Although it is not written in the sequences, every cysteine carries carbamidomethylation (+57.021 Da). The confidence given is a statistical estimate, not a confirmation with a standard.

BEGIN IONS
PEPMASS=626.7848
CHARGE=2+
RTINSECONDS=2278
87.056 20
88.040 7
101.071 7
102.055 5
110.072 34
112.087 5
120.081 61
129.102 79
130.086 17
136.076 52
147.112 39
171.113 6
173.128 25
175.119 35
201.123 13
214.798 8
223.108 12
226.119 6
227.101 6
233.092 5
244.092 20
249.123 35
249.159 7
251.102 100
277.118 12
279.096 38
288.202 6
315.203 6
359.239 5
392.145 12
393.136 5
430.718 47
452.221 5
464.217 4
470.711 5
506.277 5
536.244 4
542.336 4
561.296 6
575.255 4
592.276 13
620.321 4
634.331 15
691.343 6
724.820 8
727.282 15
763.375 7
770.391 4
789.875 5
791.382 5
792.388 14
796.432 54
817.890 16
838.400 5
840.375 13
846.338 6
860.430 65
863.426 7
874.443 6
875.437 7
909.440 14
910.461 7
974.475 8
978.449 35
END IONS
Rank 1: DYNPEQM(+15.99)ALR - confident
Molecular formula: C52H81N15O19S
Monoisotopic mass: 1251.5554 Da
Matched intensity: 44%
Protein's organism: Nasonia vitripennis
Observed mass: 1251.555 Da
Residues whose order the peaks leave open: D1-Y2
Ion assignments:
175.119: y1
288.202: y2
359.239: y3
506.277: y4
634.331: y5
763.375: y6
860.430: y7
430.718: y7^2
974.475: y8
279.096: b2
393.136: b3
796.432: y7-64
88.040: a1
251.102: a2
87.056: Imm-N
101.071: Imm-Q
102.055: Imm-E
112.087: Imm-R-17
136.076: Imm-Y

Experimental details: Derived from Nasonia vitripennis. The peptides result from digestion with trypsin. The mass spectrometer was Q Exactive HF.